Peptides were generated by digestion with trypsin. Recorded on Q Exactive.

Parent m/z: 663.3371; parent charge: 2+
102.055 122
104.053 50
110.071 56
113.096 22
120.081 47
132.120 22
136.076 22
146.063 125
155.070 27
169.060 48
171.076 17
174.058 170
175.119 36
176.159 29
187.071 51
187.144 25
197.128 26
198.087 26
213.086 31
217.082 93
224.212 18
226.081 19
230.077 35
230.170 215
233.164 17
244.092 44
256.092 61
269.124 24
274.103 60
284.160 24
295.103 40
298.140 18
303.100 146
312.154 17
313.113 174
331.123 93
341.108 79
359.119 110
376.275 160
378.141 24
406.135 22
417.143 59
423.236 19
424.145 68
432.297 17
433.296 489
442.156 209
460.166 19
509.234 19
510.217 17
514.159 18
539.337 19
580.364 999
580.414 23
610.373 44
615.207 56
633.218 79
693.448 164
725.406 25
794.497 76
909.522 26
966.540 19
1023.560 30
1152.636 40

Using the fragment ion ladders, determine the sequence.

The precursor has m/z 663.3371 and charge 2+, which gives a neutral mass of 1324.660 Da.

y series, C-terminal residue first, counted from water plus a proton (19.018):
y1 376.275: +357.257 = K(+229.16)
y2 433.296: +57.021 = G
y3 580.364: +147.068 = F
y4 693.448: +113.084 = L/I
y5 794.497: +101.049 = T
y6 909.522: +115.025 = D
y7 966.540: +57.018 = G
y8 1023.560: +57.020 = G
Difference between MH+ and the last y ion: 302.11 = a gap, left open

b-ion ladder, read starting at the N-terminus, from a single proton (1.007):
b1 174.058: +173.051 = M with the terminal +42.01
b2 303.100: +129.042 = E
b? 417.143: +114.043 = a mass that would fit N, or G + G
b? 633.218: +216.075 = a gap that could be D + T, or E + S

The matched sequence, [Acetyl]-MEGGDTIFGK[TMT6plex], has a theoretical mass of 1324.654 Da. The ladders do not distinguish L from I.

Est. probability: 0.99
Assignments: 376.275 = y1 +K[TMT6plex]; 433.296 = y2 +G; 580.364 = y3 +F; 693.448 = y4 +I; 794.497 = y5 +T; 909.522 = y6 +D; 966.540 = y7 +G; 1023.560 = y8 +G; 174.058 = b1 +[Acetyl]-M; 303.100 = b2 +E; 417.143 = b4 +GG; 633.218 = b6 +DT; 514.159 = b5-18; 615.207 = b6-18; 146.063 = a1; 169.060 = internal EG-18; 187.071 = internal EG; 217.082 = internal DT; 226.081 = internal EGG-18; 230.077 = internal GGD; 244.092 = internal EGG; 256.092 = internal GDT-18; 274.103 = internal GDT; 331.123 = internal GGDT; 359.119 = internal EGGD; 102.055 = imm(E); 104.053 = imm(M); 120.081 = imm(F); 230.170 = whole tag